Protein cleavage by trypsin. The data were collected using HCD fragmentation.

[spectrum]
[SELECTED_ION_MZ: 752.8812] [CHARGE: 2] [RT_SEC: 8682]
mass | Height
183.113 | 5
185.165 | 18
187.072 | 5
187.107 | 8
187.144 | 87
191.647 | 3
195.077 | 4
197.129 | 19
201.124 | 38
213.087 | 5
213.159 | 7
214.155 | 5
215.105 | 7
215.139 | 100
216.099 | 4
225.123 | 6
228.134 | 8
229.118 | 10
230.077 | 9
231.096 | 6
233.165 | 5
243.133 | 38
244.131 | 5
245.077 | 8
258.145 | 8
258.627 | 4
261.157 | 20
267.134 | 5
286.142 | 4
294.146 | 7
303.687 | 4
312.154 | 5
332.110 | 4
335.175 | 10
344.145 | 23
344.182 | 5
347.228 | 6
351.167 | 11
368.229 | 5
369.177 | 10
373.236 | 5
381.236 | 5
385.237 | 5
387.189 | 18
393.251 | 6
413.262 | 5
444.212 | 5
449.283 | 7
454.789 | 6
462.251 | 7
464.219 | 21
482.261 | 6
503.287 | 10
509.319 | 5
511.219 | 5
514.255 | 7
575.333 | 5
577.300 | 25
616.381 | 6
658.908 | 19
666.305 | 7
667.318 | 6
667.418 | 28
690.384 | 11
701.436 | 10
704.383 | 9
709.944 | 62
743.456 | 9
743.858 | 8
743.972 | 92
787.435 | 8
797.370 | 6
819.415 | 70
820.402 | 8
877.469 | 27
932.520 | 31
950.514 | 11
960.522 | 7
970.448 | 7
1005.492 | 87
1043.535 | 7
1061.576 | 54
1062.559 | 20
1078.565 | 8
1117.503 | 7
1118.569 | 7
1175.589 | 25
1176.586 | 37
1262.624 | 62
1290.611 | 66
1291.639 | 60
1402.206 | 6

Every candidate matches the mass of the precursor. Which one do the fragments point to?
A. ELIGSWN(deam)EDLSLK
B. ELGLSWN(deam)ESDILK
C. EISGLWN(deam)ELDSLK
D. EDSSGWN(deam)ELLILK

C
A count of matched b and y ions gives 7 for A, 6 for B, 11 for C and 2 for D.

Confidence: high, 99%
Fragment annotation:
| m/z | ion |
|---|---|
| 215.14 | a2 |
| 225.12 | b2-H2O |
| 243.13 | b2 |
| 258.15 | internal ISG |
| 312.15 | b3-H2O |
| 344.18 | y6-NH3++ |
| 347.23 | y3 |
| 369.18 | b4-H2O |
| 387.19 | b4 |
| 462.25 | y4 |
| 482.26 | b5-H2O |
| 575.33 | y5 |
| 704.38 | y6 |
| 819.42 | y7 |
| 1005.49 | y8 |
| 1118.57 | y9 |
| 1175.59 | y10 |
| 1262.62 | y11 |